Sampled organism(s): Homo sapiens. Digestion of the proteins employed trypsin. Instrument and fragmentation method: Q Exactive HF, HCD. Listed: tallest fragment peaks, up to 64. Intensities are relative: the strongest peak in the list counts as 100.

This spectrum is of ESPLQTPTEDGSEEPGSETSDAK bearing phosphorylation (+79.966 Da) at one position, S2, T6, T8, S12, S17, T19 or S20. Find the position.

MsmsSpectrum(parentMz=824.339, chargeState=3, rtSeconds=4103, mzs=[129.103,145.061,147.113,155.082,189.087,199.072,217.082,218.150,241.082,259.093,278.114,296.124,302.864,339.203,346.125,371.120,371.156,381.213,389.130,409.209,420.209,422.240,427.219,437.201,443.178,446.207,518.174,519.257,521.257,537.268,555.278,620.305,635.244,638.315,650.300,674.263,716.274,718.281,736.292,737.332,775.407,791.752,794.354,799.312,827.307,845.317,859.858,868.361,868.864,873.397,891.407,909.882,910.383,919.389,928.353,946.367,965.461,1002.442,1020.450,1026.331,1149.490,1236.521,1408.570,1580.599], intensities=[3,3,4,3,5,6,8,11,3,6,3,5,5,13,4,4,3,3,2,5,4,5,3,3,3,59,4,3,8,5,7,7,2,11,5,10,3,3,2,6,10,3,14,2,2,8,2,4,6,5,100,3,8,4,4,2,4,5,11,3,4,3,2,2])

Site: T6. Peptide: ESPLQT[Phospho]PTEDGSEEPGSETSDAK. Ion(s) b6 at 736.292 and y17^2 at 868.361: match for T6, no match for T8. b2 at 217.082, b4 at 427.219 and b5 at 555.278: consistent with T6, not with S2. A modification at T6 accounts for y17^2 at 868.361, y12 at 1236.521 and y14 at 1408.570, whereas one at S12 does not.

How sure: 0.99
Fragment assignments: 129.103 = y1-H2O, 145.061 = int GS, 147.113 = y1, 155.082 = int PG, 189.087 = a2, 199.072 = b2-H2O, 217.082 = b2, 218.150 = y2, 241.082 = int EE-H2O, 259.093 = int EE, 296.124 = b3-H2O, 339.203 = int PLQ, 346.125 = int TED, 371.156 = int EPGS, 389.130 = int EDGS, 409.209 = b4-H2O, 420.209 = y4, 427.219 = b4, 437.201 = y9-H2O^2, 443.178 = int PTED, 446.207 = y9^2, 521.257 = y5, 537.268 = b5-H2O, 555.278 = b5, 638.315 = b6-H3PO4, 650.300 = y6, 718.281 = b6-H2O, 736.292 = b6, 737.332 = y7, 794.354 = y8, 868.361 = y17^2, 868.864 = y17^2 13C, 873.397 = y9-H2O, 891.407 = y9, 909.882 = y18-H3PO4^2, 965.461 = b9-H3PO4, 1002.442 = y10-H2O, 1020.450 = y10, 1149.490 = y11, 1236.521 = y12, 1408.570 = y14, 1580.599 = b14